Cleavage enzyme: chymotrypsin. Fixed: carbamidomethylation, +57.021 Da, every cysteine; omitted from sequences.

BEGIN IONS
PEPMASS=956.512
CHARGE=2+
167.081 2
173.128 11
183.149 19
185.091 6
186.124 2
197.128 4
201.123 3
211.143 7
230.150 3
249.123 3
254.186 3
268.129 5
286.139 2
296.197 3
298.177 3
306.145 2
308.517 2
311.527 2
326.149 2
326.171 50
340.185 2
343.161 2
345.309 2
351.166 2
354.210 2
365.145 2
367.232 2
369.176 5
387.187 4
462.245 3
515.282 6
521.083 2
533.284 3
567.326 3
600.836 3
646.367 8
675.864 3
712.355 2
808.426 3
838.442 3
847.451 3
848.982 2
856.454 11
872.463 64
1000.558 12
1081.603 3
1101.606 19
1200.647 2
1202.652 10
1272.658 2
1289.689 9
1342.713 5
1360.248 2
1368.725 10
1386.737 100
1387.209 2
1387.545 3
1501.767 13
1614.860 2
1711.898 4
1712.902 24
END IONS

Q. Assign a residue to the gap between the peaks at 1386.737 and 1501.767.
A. The gap amounts to 115.030; the matching residue is aspartate (D) at residue mass 115.027.

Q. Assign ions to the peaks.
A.
  167.081 PS-H2O internal
  173.128 a2+
  183.149 IP-CO internal
  185.091 PS internal
  201.123 b2+
  211.143 IP internal
  230.150 TK internal
  268.129 PST-H2O internal
  286.139 PST internal
  298.177 b3+
  306.145 y2+
  326.171 PLD internal
  340.185 PEL internal
  387.187 PSTT internal
  462.245 y3+
  515.282 PSTTK internal
  533.284 y4+
  567.326 PELAR internal
  646.367 y5+
  847.451 y15-H2O++
  856.454 y15++
  872.463 y7+
  1000.558 y8+
  1101.606 y9+
  1202.652 y10+
  1272.658 y11-NH3+
  1289.689 y11+
  1368.725 y12-H2O+
  1386.737 y12+
  1501.767 y13+
  1614.860 y14+
  1711.898 y15+

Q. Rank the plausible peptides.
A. SIPLDPSTTKPELARTW
Reliability: 99%

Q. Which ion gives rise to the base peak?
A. Ion y12+ is the peak at m/z 1386.737: the last 12 residues (PSTTKPELARTW), charge 1+.

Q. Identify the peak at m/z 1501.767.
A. At m/z 1501.767: y13+, corresponding to the last 13 residues (DPSTTKPELARTW), charge 1+.

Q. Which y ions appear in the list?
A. y2, y3, y4, y5, y7, y8, y9, y10, y11, y12, y13, y14 and y15.